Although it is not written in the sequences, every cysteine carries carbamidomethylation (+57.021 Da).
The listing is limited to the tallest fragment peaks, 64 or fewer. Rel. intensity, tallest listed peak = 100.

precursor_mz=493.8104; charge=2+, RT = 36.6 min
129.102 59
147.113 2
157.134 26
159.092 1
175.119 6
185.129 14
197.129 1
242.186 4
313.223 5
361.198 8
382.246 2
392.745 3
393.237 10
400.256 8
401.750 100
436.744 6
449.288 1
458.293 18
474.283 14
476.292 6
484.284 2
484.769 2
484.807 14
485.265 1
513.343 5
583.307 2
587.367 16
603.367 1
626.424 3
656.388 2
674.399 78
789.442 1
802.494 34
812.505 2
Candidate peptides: {"ALKSLLWR": "very high"}
Molecular formula: C47H79N13O10
Precursor error: -1.1 ppm
Explained intensity: 82%
Backbone bonds with an ion: 7 of 7
Precursor neutral mass: 985.606 Da
Order not fixed by the main ion series: none
Assigned peaks:
y6++ 401.750
y5 674.399
y6 802.494
a2 157.134
y7++ 458.293
y4 587.367
y3 474.283
b2 185.129
precursor-H2O++ 484.807
y6-NH3++ 393.237
b4 400.256
y2 361.198
y1 175.119
b5 513.343
b3 313.223
internal-LK 242.186
b6 626.424
y6-H2O++ 392.745
b7 812.505
b4-H2O 382.246
y5-H2O 656.388
y7-H2O++ 449.288
imm(W) 159.092

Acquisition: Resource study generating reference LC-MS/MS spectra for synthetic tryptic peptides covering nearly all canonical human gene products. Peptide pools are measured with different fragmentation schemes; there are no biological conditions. Sample details: run type: standard. The spectra were recorded with HCD fragmentation. The sample consists of synthetic peptides.